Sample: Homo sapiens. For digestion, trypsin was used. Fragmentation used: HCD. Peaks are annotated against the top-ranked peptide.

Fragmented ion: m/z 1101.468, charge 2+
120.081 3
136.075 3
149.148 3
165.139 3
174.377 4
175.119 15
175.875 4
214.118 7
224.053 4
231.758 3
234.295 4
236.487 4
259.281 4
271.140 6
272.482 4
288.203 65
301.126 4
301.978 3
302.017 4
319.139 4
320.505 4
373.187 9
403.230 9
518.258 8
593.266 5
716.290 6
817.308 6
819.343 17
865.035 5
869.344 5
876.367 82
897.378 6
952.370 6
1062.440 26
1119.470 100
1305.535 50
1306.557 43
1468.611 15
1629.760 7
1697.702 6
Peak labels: 175.12: y1 | 288.20: y2 | 403.23: y3 | 518.26: y4 | 819.34: y7 | 876.37: y8 | 1062.44: y9 | 1119.47: y10 | 1468.61: y12 | 214.12: b2 | 271.14: b3 | 301.13: GWG internal | 319.14: NGF internal | 120.08: imm F | 136.08: imm Y
Proposed sequence: VNGFSNNYWGWGGEDDDLR picked at isotope +1 (confidence 30%); VNGFSN(deam)NYWGWGGEDDDLR (confidence 30%); VNGFSNN(deam)YWGWGGEDDDLR (confidence 25%)
From protein: Beta-1,4-galactosyltransferase 4 (B4GALT4, O60513) | Protein positions: 246-264 | Species: Homo sapiens